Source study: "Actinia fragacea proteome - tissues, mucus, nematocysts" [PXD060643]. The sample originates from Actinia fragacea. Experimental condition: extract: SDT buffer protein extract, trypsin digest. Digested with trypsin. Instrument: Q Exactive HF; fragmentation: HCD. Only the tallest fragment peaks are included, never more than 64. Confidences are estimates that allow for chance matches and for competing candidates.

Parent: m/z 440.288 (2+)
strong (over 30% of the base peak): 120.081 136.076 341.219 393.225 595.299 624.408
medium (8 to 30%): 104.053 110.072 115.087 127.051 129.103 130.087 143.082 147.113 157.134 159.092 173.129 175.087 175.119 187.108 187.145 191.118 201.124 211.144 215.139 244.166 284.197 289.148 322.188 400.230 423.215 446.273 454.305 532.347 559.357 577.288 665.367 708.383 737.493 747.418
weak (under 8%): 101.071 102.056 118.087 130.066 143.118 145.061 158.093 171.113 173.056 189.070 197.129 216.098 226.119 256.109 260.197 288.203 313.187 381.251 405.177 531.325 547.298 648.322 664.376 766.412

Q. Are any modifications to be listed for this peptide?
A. No, none.

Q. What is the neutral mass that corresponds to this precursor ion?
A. M = (m/z − 1.00728) × 2 = 878.561 Da.

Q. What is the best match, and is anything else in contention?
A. AALGLLPPK, 0.99

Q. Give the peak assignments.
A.
147.113,y1 +K
244.166,y2 +P
341.219,y3 +P
454.305,y4 +L
284.197,y5²⁺ +L
624.408,y6 +G
737.493,y7 +L
143.082,b2 +AA
313.187,b4 +LG
129.103,y1-H2O
130.087,y1-NH3
115.087,a2
381.251,int. GLLP